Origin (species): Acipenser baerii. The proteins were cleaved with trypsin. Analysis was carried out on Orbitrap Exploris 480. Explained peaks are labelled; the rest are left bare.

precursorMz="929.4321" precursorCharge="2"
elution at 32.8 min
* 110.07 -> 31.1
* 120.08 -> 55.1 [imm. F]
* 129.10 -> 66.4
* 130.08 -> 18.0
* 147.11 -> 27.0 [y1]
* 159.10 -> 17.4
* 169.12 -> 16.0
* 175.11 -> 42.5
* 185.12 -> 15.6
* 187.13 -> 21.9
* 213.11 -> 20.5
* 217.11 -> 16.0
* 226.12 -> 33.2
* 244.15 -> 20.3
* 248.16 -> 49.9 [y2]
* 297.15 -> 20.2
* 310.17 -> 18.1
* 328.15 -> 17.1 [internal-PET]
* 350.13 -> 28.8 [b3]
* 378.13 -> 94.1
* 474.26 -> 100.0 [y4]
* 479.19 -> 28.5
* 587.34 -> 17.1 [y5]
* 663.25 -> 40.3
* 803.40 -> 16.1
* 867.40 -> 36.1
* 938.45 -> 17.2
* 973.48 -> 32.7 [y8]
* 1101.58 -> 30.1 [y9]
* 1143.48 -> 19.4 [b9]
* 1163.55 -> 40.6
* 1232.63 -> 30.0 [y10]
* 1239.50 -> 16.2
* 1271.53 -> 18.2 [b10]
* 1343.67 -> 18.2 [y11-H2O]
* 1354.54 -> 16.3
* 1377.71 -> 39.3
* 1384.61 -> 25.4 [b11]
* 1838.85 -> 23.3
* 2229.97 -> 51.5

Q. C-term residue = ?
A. Lysine, K.

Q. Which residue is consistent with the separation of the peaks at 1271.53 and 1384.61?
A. The match is leucine or isoleucine (L/I): gap 113.08, residue mass 113.08.

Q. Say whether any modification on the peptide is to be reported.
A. None to report.

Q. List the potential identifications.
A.
* FSDFEMKEEQLPETK [99%]

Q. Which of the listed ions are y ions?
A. y1, y2, y4, y5, y8, y9 and y10.

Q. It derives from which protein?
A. Prostaglandin reductase 1 (EOD39_13486, A0A662YNJ7, Acipenser ruthenus), residues 19 to 33; number of other genes with the same peptide: 1.